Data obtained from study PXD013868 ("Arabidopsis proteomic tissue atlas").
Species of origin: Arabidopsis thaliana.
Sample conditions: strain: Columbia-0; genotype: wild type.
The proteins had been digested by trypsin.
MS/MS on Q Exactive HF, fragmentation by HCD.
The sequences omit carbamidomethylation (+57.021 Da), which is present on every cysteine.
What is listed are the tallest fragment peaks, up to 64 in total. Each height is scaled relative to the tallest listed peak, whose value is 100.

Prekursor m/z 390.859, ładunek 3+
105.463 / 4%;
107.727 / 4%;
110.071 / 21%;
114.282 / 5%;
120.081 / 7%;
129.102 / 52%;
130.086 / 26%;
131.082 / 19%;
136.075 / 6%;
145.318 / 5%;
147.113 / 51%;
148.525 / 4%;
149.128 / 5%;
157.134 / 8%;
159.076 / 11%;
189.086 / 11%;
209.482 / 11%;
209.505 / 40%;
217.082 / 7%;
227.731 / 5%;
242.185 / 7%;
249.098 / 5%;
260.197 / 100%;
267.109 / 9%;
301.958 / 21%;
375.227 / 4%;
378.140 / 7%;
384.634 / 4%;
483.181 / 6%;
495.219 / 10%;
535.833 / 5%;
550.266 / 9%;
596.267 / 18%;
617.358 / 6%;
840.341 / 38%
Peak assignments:
y1 +K	147.113
y2 +L	260.197
y3 +D	375.227
y5 +EL	617.358
y9++	550.266
b2 +AS	159.076
y1-H2O	129.102
y1-NH3	130.086
y2-H2O	242.185
a2	131.082
internal-SE-CO	189.086
internal-SE	217.082
internal-EH-H2O	249.098
internal-EH	267.109
internal-SEEH	483.181
internal-HELD	495.219
immonium H	110.071
Peptide: ASEEHELDLK
Assignment confidence: 99%
Mods: none
Intensity explained: 64%
Observed mass: 1169.555 Da